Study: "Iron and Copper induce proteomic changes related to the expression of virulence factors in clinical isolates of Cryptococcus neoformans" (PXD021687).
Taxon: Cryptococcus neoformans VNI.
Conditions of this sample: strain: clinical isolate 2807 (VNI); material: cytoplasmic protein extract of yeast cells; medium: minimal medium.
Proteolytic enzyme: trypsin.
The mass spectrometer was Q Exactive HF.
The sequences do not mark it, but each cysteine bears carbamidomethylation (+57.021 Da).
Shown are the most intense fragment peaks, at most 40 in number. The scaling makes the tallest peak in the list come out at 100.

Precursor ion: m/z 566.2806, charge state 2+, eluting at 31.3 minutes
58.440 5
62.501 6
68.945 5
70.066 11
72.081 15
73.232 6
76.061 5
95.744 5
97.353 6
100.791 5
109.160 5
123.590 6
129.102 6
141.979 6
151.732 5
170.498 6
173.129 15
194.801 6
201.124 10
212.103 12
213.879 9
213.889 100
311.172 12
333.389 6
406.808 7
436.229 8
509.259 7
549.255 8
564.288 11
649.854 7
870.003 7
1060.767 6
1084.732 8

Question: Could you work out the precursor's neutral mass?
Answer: By the relation M = (m/z − 1.00728) × 2, M is 1130.547 Da.

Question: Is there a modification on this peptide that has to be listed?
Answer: No modifications to list.

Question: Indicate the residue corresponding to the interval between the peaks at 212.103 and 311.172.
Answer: Peak-to-peak difference 99.069; matches valine (V), residue mass 99.068.

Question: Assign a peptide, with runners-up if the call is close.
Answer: NPVEQQNFR - 99%

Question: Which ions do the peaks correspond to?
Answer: {"70.066": "Imm-P", "72.081": "Imm-V", "212.103": "b2", "311.172": "b3", "436.229": "y3", "509.259": "y8(2+)", "564.288": "y4"}

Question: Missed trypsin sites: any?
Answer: No missed cleavages.

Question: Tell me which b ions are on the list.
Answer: b2 and b3.